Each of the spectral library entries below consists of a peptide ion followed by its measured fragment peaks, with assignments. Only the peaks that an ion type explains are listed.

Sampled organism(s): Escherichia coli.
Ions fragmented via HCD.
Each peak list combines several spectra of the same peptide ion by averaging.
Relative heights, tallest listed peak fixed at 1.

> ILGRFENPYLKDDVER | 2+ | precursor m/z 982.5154
175.120 ... 0.66 (y1)
403.233 ... 0.74 (y3)
440.301 ... 0.13 (b4)
518.261 ... 0.77 (y4)
633.288 ... 0.10 (y5)
716.414 ... 0.29 (b6)
830.458 ... 0.17 (b7)
973.521 ... 0.37 (p-H2O++)
974.013 ... 1.00 (p-NH3++)
1134.586 ... 0.21 (y9)
1203.665 ... 0.12 (b10)
1248.630 ... 0.25 (y10)
1446.783 ... 0.49 (b12)
1524.750 ... 0.14 (y12)
1561.813 ... 0.44 (b13)
1789.929 ... 0.27 (b15)
Probability correct: 99%

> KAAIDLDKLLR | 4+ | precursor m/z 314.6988
88.040 ... 0.73 (imm D)
101.108 ... 0.18 (a1)
112.088 ... 0.07 (imm R-NH3)
157.135 ... 0.20 (int AI-CO)
158.094 ... 0.09 (y1-NH3)
175.120 ... 0.65 (y1)
182.130 ... 0.16 (b2-H2O)
183.114 ... 0.38 (b2-NH3)
185.130 ... 0.21 (int AI)
200.141 ... 0.20 (b2)
243.183 ... 0.09 (a3)
244.131 ... 0.15 (int DK)
253.168 ... 0.28 (y6+++)
254.151 ... 0.24 (b3-NH3)
256.683 ... 0.17 (y4-NH3++)
265.197 ... 0.25 (y4++)
271.178 ... 1.00 (b3)
288.205 ... 0.96 (y2)
322.710 ... 0.50 (y5++)
356.268 ... 0.12 (a4)
379.253 ... 0.40 (y6++)
384.263 ... 0.36 (b4)
401.290 ... 0.93 (y3)
427.761 ... 0.31 (y7-H2O++)
436.767 ... 0.49 (y7++)
499.291 ... 0.13 (b5)
529.386 ... 0.64 (y4)
627.389 ... 0.09 (y5-NH3)
644.413 ... 0.88 (y5)
Probability correct: 99%

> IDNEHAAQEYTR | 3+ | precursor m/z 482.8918
101.071 ... 0.10 (imm Q)
102.055 ... 0.08 (imm E)
110.072 ... 0.72 (imm H)
136.075 ... 0.11 (imm Y)
158.092 ... 0.08 (y1-NH3)
175.119 ... 0.39 (y1)
200.103 ... 0.33 (int AQ)
201.123 ... 0.22 (a2)
209.103 ... 0.13 (int HA)
229.118 ... 0.16 (b2)
230.077 ... 0.15 (int DN)
258.108 ... 0.11 (int QE)
267.108 ... 0.09 (int EH)
271.140 ... 0.08 (int AAQ)
276.167 ... 0.14 (y2)
381.152 ... 0.09 (int NEH)
439.230 ... 0.29 (y3)
488.236 ... 0.60 (y8++)
496.177 ... 0.27 (int DNEH)
543.752 ... 0.08 (y9-H2O++)
568.277 ... 0.28 (y4)
601.265 ... 0.09 (y10-NH3++)
609.778 ... 0.25 (y10++)
658.286 ... 0.13 (y11-H2O++)
658.779 ... 0.27 (y11-NH3++)
667.291 ... 1.00 (y11++)
679.304 ... 0.09 (y5-NH3)
696.330 ... 0.31 (y5)
767.367 ... 0.76 (y6)
838.404 ... 0.87 (y7)
975.461 ... 0.24 (y8)
Probability correct: 99%

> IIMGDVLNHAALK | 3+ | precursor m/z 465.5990
104.054 ... 0.47 (imm M)
110.072 ... 0.26 (imm H)
129.103 ... 0.42 (y1-H2O)
130.087 ... 0.21 (y1-NH3)
147.114 ... 0.34 (y1)
185.166 ... 0.18 (int VL-CO)
189.071 ... 0.08 (int MG)
199.182 ... 1.00 (a2)
209.105 ... 0.05 (int HA)
213.161 ... 0.05 (int VL)
217.138 ... 0.19 (int IM-CO)
227.177 ... 0.25 (b2)
245.133 ... 0.05 (int IM)
260.199 ... 0.11 (y2)
272.126 ... 0.08 (int GDV)
304.098 ... 0.36 (int MGD)
331.238 ... 0.06 (y3)
394.185 ... 0.06 (int NHAA)
402.275 ... 0.10 (y4)
403.167 ... 0.05 (int MGDV)
433.269 ... 0.07 (y8++)
519.294 ... 0.16 (y10++)
539.334 ... 0.11 (y5)
584.815 ... 0.17 (y11++)
653.377 ... 0.23 (y6)
766.463 ... 0.26 (y7)
980.560 ... 0.06 (y9)
1037.580 ... 0.22 (y10)
Probability correct: 99%